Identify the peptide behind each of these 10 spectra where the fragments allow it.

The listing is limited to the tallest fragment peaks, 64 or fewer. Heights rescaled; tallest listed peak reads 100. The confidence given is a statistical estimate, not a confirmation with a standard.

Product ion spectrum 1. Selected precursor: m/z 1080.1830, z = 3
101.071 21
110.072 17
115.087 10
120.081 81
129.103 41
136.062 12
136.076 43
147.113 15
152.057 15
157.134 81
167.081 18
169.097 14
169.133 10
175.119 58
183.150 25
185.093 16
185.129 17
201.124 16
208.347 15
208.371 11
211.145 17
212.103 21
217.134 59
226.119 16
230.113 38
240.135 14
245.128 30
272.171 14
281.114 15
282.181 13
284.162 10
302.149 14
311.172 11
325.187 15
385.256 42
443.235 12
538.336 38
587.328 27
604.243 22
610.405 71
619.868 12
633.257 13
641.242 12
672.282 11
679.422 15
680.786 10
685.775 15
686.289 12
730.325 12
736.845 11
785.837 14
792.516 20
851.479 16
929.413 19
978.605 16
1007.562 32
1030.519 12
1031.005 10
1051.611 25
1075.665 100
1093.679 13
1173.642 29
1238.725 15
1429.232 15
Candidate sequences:
1. ALPFGSEDARS[Phospho]PTYVTQYPSVLS[Phospho]PKPLR at M+2 (prob. 40%)
2. ALPFGS[Phospho]EDARSPTYVTQYPSVLS[Phospho]PKPLR at M+2 (prob. 30%)
3. ALPFGSEDARSPTYVT[Phospho]QYPSVLS[Phospho]PKPLR at M+2 (prob. 10%)
4. ALPFGSEDARSPT[Phospho]YVTQYPSVLS[Phospho]PKPLR at M+2 (prob. 5%)
Positional isomers that this scan does not fully resolve.
Protein: Glycogenin (gnn, V5ILS6)
Species: Neurospora crassa
Labelled peaks (first sequence): imm. Q = 101.071, imm. F = 120.081, imm. Y = 136.076, a2+ = 157.134, int PS-H2O = 167.081, y1+ = 175.119, int LP-CO = 183.150, int PS = 185.093, b2+ = 185.129, int VT = 201.124, int LP = 211.145, int TQ-H2O = 212.103, int PF-CO = 217.134, int TQ = 230.113, int PF = 245.128, b3+ = 282.181, int PSV = 284.162, int PFG = 302.149, y3+ = 385.256, y10-H3PO4++ = 538.336, y10++ = 587.328, y5+ = 610.405, y11-H3PO4++ = 619.868, int PFGSED = 633.257, y6-H3PO4+ = 679.422, y7-H3PO4+ = 792.516, y9-H3PO4+ = 978.605, y10-H3PO4+ = 1075.665, y10+ = 1173.642, y11-H3PO4+ = 1238.725

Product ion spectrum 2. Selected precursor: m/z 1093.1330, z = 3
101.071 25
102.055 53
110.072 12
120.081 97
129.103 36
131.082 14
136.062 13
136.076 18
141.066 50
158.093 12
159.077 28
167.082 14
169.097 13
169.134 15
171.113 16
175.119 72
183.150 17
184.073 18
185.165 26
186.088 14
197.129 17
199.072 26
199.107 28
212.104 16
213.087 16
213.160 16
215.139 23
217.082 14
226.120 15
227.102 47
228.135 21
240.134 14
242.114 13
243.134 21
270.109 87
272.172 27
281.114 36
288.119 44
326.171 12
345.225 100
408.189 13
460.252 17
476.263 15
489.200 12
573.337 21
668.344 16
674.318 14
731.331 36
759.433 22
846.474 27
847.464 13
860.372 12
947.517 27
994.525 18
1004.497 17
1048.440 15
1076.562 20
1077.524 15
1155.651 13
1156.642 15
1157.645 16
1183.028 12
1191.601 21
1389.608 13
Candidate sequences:
1. ASELGGSET[Phospho]PDRAQNDDFDDETSSVIDGLR at M+1 (prob. 60%)
2. ASELGGS[Phospho]ETPDRAQNDDFDDETSSVIDGLR at M+1 (prob. 30%)
Positional isomers that this scan does not fully resolve.
Protein: Vacuolar assembly protein (NCU05902, Q7S403)
Species: Neurospora crassa
Labelled peaks (first sequence): imm. Q = 101.071, imm. E = 102.055, imm. F = 120.081, a2+ = 131.082, b2-H2O+ = 141.066, y1-NH3+ = 158.093, b2+ = 159.077, int LG = 171.113, y1+ = 175.119, int VI-CO = 185.165, int SE-H2O = 199.072, int PD = 213.087, int VI = 213.160, int EL-CO = 215.139, int SE = 217.082, int LGG = 228.135, int EL = 243.134, b3-H2O+ = 270.109, b3+ = 288.119, y3+ = 345.225, y4+ = 460.252, y5+ = 573.337, b8+ = 731.331, y7+ = 759.433, y8+ = 846.474, y9+ = 947.517, y10+ = 1076.562, y21++ = 1183.028, y11+ = 1191.601, y26-H3PO4++ = 1389.608

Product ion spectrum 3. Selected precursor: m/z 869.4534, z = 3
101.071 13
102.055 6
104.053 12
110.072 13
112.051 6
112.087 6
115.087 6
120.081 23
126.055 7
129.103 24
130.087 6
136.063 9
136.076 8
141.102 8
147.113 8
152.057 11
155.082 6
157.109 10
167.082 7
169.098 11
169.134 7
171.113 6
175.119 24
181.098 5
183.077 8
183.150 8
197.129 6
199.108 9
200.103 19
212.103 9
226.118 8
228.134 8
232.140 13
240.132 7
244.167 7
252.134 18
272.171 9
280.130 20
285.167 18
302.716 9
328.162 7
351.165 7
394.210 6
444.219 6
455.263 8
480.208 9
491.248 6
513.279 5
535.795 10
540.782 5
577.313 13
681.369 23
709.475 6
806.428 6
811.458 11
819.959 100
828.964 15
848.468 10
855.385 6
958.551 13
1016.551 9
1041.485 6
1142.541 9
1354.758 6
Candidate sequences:
1. S[Phospho]RQGSQNQLVVQIAPAPGPAAPNPK at M+1 (prob. 65%)
2. SRQGS[Phospho]QNQLVVQIAPAPGPAAPNPK at M+1 (prob. 20%)
Positional isomers that this scan does not fully resolve.
Protein: Chromodomain-helicase-DNA-binding protein 4 (crf7-1, Q7S7G9)
Species: Neurospora crassa
Labelled peaks (first sequence): imm. Q = 101.071, imm. R-NH3 = 112.087, y1-H2O+ = 129.103, y1-NH3+ = 130.087, y1+ = 147.113, y4++ = 228.134, y2+ = 244.167, y4+ = 455.263, b9-H3PO4++ = 491.248, y12-NH3++ = 535.795, b10-H3PO4++ = 540.782, y9+ = 848.468, y11+ = 1016.551

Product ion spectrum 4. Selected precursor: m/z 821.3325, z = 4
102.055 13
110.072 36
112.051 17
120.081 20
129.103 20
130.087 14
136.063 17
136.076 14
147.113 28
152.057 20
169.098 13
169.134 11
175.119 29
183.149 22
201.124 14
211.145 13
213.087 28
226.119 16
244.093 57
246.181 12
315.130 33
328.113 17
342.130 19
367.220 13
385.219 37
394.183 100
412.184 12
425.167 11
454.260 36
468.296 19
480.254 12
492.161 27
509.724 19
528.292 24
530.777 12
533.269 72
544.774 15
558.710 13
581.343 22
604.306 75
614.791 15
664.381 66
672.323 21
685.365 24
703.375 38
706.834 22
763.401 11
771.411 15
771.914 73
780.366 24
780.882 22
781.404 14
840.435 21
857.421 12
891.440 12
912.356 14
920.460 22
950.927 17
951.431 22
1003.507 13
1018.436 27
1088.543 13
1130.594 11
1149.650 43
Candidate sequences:
1. VERPVT[Phospho]PES[Phospho]EPDEFS[Phospho]GPGEYHVAPSSSR (prob. 90%)
Calculated mass: 3281.2993 Da
Protein: C2HC5 finger protein (NCU04855, Q7S389)
Species: Neurospora crassa
Order not fixed by the main ion series: V1-R3, P4-V5, T6-S15, G16-E19, P24-S27
Labelled peaks: imm. E = 102.055, imm. H = 110.072, imm. F = 120.081, imm. Y = 136.076, y1+ = 175.119, a2+ = 201.124, int EPD = 342.130, b3+ = 385.219, y5+ = 533.269, b5+ = 581.343, y6+ = 604.306, b6-H3PO4+ = 664.381, y13++ = 672.323, y7-H2O+ = 685.365, y7+ = 703.375, y14-H3PO4++ = 706.834, y15-H3PO4++ = 780.366, y8+ = 840.435, y18-H3PO4++ = 950.927, y18-H3PO4++ M+1 = 951.431, y9+ = 1003.507

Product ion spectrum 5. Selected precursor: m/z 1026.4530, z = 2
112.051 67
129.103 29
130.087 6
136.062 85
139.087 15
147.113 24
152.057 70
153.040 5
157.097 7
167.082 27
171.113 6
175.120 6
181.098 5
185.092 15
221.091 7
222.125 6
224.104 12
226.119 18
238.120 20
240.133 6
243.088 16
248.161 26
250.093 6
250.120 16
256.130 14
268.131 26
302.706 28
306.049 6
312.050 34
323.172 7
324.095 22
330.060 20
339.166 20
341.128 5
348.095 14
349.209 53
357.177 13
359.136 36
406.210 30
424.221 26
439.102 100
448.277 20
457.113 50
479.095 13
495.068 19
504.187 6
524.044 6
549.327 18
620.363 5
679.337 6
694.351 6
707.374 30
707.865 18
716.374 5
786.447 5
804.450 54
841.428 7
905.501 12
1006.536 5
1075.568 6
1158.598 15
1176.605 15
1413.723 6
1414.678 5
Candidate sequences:
1. GVS[Phospho]PTPSATS[Phospho]TTPSATVTTK at M+1 (prob. 60%)
2. GVS[Phospho]PTPSAT[Phospho]STTPSATVTTK at M+1 (prob. 25%)
3. GVSPT[Phospho]PSATS[Phospho]TTPSATVTTK at M+1 (prob. 5%)
Positional isomers that this scan does not fully resolve.
Protein: Dolichyl-diphosphooligosaccharide--protein glycosyltransferase subunit OST2 (NCU09216, Q1K6C9)
Species: Neurospora crassa
Labelled peaks (first sequence): a2+ = 129.103, y1-NH3+ = 130.087, b2-H2O+ = 139.087, y1+ = 147.113, b2+ = 157.097, b3-H3PO4+ = 226.119, int PSA-H2O = 238.120, y2+ = 248.161, int PSA = 256.130, b4-H3PO4+ = 323.172, b3+ = 324.095, y3+ = 349.209, int TPSA = 357.177, b5-H3PO4+ = 424.221, y4+ = 448.277, b5-H2O+ = 504.187, y5+ = 549.327, y6+ = 620.363, b8-H3PO4+ = 679.337, y15-H3PO4++ = 716.374, y8-H2O+ = 786.447, y8+ = 804.450, y9+ = 905.501, y10+ = 1006.536, y11-H3PO4+ = 1075.568, y12-H3PO4+ = 1176.605

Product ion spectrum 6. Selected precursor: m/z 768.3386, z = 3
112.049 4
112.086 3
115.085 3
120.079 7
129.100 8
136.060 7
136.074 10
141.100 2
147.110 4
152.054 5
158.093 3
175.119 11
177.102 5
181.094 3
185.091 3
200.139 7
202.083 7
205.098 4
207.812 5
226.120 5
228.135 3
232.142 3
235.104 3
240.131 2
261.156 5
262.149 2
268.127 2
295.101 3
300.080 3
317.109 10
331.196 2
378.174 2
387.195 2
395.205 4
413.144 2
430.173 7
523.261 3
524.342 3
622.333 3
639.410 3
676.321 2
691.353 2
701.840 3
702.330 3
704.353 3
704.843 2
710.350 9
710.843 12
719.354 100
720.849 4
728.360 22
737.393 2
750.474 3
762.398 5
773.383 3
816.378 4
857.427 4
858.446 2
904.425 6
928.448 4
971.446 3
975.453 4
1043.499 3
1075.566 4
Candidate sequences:
1. AVWSHYLWMWQT[Phospho]AEAEGR at M+2 (prob. 35%)
Labelled peaks: imm. R-NH3 = 112.086, imm. Y = 136.074, y1-NH3+ = 158.093, y1+ = 175.119, y3++ = 181.094, y2+ = 232.142, b7+ = 857.427, b8+ = 1043.499

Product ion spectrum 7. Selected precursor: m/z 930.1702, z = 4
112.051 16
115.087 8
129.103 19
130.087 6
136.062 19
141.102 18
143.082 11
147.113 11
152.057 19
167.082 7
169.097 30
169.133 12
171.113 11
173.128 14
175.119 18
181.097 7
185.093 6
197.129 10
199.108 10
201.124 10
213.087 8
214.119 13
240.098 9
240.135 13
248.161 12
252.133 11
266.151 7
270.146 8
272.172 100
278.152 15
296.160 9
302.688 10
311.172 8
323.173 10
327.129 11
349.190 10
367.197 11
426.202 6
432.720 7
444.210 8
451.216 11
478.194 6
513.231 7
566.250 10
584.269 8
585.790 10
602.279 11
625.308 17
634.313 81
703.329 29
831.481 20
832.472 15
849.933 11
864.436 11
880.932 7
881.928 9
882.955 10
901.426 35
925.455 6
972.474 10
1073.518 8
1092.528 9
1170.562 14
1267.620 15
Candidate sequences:
1. SLGDASAPATS[Phospho]PTPDSGS[Phospho]PVIAAAPAPPTAPTPNDETK at M+1 (prob. 30%)
2. SLGDASAPATS[Phospho]PT[Phospho]PDSGSPVIAAAPAPPTAPTPNDETK at M+1 (prob. 20%)
3. SLGDASAPATSPT[Phospho]PDSGS[Phospho]PVIAAAPAPPTAPTPNDETK at M+1 (prob. 15%)
4. SLGDASAPATS[Phospho]PTPDS[Phospho]GSPVIAAAPAPPTAPTPNDETK at M+1 (prob. 5%)
Positional isomers that this scan does not fully resolve.
Labelled peaks (first sequence): y1-H2O+ = 129.103, y1-NH3+ = 130.087, y1+ = 147.113, a2+ = 173.128, b2+ = 201.124, int AAA = 214.119, b3-H2O+ = 240.135, y2+ = 248.161, int PAT-H2O = 252.133, int PAP = 266.151, int PAT = 270.146, int PTP-H2O = 278.152, int PTP = 296.160, int AAAP = 311.172, int PND = 327.129, int APPT = 367.197, b5-H2O+ = 426.202, b5+ = 444.210, y8++ = 451.216, b6-H2O+ = 513.231, b7-H2O+ = 584.269, y11++ = 585.790, b7+ = 602.279, y12-H2O++ = 625.308, y12++ = 634.313, y6+ = 703.329, y8+ = 901.426, y9+ = 972.474, y10+ = 1073.518, y11+ = 1170.562, y12+ = 1267.620

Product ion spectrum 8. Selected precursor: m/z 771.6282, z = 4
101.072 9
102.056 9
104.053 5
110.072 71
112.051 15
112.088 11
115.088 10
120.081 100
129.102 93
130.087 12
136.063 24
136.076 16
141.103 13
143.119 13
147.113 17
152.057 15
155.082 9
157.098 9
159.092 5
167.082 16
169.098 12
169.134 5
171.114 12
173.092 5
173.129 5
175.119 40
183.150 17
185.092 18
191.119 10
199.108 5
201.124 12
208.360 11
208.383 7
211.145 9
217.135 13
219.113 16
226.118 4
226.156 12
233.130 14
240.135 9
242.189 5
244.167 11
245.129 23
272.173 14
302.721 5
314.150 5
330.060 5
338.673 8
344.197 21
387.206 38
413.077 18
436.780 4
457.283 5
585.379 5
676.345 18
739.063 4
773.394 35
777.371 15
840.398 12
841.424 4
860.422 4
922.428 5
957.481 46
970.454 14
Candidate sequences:
1. KPFVLKPSFPYGS[Phospho]PSSTSHPSPPGPSYR at M+2 (prob. 85%)
Calculated mass: 3080.4797 Da
Protein: C6 finger domain-containing protein (NCU02576, V5IP62)
Species: Neurospora crassa
Order not fixed by the main ion series: K1-P2, F3-L5, K6-S13, P14-H19, P23-Y27
Labelled peaks: imm. H = 110.072, imm. R-NH3 = 112.088, imm. F = 120.081, imm. Y = 136.076, int PG = 155.082, int PS-CO = 157.098, int PS-H2O = 167.082, y1+ = 175.119, int PS = 185.092, int PF-CO = 217.135, b2+ = 226.156, int LK = 242.189, int PF = 245.129, y6++ = 338.673, int PFV = 344.197, y7++ = 387.206, int PFVL = 457.283, b5+ = 585.379, y6+ = 676.345, y7+ = 773.394, y15++ = 777.371, y17-H3PO4++ = 840.398, y8+ = 860.422, y9+ = 957.481, y19-H3PO4++ = 970.454

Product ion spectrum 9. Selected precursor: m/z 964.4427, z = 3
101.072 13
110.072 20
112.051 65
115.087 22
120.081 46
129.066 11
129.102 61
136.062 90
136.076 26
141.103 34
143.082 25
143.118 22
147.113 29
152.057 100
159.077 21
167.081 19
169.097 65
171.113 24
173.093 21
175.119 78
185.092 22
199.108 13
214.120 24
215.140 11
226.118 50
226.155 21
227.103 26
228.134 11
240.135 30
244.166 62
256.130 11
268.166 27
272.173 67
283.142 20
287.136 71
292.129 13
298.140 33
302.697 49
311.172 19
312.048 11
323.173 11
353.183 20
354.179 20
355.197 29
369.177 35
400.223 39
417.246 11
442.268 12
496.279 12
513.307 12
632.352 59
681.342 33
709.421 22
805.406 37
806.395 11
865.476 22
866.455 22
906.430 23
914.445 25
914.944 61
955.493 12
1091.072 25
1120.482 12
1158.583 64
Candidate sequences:
1. TANLLPSS[Phospho]PSSGPSNNQPQQGTTELER at M+1 (prob. 35%)
2. TANLLPS[Phospho]SPSSGPSNNQPQQGTTELER at M+1 (prob. 15%)
3. TANLLPSSPSSGPS[Phospho]NNQPQQGTTELER at M+1 (prob. 10%)
4. TANLLPSSPSS[Phospho]GPSNNQPQQGTTELER at M+1 (prob. 10%)
Positional isomers that this scan does not fully resolve.
Labelled peaks (first sequence): imm. Q = 101.072, b2+ = 173.093, y1+ = 175.119, b3+ = 287.136, b4+ = 400.223, y3+ = 417.246, b5-NH3+ = 496.279, b5+ = 513.307, y7+ = 805.406, y10+ = 1158.583

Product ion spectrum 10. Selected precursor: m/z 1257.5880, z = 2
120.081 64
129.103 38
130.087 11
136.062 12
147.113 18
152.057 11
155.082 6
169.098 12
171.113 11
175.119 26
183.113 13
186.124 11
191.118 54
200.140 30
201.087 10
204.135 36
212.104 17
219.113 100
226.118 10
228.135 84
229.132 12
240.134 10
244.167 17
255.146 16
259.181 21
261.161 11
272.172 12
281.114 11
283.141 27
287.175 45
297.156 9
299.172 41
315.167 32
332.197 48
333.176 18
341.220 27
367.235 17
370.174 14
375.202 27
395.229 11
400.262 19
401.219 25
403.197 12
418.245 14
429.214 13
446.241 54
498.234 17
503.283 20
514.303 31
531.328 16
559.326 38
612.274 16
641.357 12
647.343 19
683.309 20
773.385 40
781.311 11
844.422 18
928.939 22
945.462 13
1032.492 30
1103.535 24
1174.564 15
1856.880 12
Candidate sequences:
1. AFLNLPGGASGANAAASTAGS[Phospho]GSGIEGK at M+1 (prob. 98%)
Calculated mass: 2512.1595 Da
Protein: V-SNARE (NCU00242, Q7RZW9)
Species: Neurospora crassa
Order not fixed by the main ion series: A1-F2, P6-S21, G22-S23, G24-I25
Labelled peaks: imm. F = 120.081, y1-H2O+ = 129.103, y1-NH3+ = 130.087, y1+ = 147.113, int PG = 155.082, int GI = 171.113, y2-H2O+ = 186.124, a2+ = 191.118, int LN-CO = 200.140, y2+ = 204.135, int PGG = 212.104, b2+ = 219.113, int LN = 228.135, int FL = 261.161, int PGGA = 283.141, y3-H2O+ = 315.167, b3+ = 332.197, y3+ = 333.176, int LNL = 341.220, int PGGAS = 370.174, int FLN = 375.202, a4+ = 418.245, b4-NH3+ = 429.214, b4+ = 446.241, y5+ = 503.283, a5+ = 531.328, b5+ = 559.326, y7+ = 647.343, y9-H3PO4+ = 773.385, y10-H3PO4+ = 844.422, y23-H3PO4++ = 928.939, y11-H3PO4+ = 945.462, y12-H3PO4+ = 1032.492, y13-H3PO4+ = 1103.535, y14-H3PO4+ = 1174.564, y23-H3PO4+ = 1856.880

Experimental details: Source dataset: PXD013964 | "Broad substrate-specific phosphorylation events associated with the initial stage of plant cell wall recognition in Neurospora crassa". The sample comes from Neurospora crassa. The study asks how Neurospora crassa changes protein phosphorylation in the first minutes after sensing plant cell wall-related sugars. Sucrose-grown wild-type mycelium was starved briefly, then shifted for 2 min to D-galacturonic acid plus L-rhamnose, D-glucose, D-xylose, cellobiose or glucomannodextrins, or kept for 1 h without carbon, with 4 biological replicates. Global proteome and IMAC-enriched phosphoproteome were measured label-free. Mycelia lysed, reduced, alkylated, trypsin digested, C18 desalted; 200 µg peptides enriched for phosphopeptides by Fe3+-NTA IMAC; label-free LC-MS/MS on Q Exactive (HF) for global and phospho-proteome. Proteins were proteolysed with trypsin.